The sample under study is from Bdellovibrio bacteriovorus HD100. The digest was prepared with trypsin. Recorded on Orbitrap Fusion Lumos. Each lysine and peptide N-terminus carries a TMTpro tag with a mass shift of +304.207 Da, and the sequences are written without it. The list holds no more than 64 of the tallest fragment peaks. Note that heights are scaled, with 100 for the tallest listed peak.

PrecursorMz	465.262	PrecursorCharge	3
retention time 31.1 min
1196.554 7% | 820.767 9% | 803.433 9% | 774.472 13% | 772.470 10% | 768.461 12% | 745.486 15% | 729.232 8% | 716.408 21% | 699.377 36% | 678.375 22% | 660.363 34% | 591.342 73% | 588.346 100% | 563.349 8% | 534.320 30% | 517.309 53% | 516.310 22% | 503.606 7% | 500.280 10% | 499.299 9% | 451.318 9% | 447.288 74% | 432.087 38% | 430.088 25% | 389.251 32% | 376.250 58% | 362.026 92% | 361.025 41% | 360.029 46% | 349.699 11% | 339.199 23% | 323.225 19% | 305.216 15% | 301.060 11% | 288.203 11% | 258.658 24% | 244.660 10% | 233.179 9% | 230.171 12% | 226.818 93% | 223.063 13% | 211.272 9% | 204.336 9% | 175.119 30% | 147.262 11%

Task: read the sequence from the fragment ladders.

The neutral mass is 1392.764 Da for the 3+ precursor at m/z 465.262.

y ladder (C-terminus first), start = water + proton (19.018):
y1 175.119: +156.101 = R
y2 288.203: +113.084 = L/I
y3 389.251: +101.048 = T
y4 517.309: +128.058 = Q
y5 588.346: +71.037 = A
y6 716.408: +128.062 = Q
y7 803.433: +87.025 = S
Beyond the last y ion, up to the whole peptide (MH+): 590.34 = unidentified residues

Reading from the N-terminal end, the b series starts at a proton (1.007):
b1 376.250: +375.243 = A with the terminal +304.21
b2 447.288: +71.038 = A
b3 534.320: +87.032 = S
b4 591.342: +57.022 = G
b5 678.375: +87.033 = S

AASGSQAQTLR matches; calculated mass 1392.765 Da. These steps cannot tell L from I.

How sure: near certain
Fragment assignments: 588.346: y5; 447.288: b2; 591.342: b4; 376.250: b1; 517.309: y4; 699.377: y6-NH3; 660.363: b5-H2O; 389.251: y3; 175.119: y1; 534.320: b3; 516.310: b3-H2O; 678.375: b5; 716.408: y6; 305.216: whole tag; 349.699: y6-H2O^2; 288.203: y2; 500.280: y4-NH3; 803.433: y7; 499.299: y4-H2O; 563.349: a4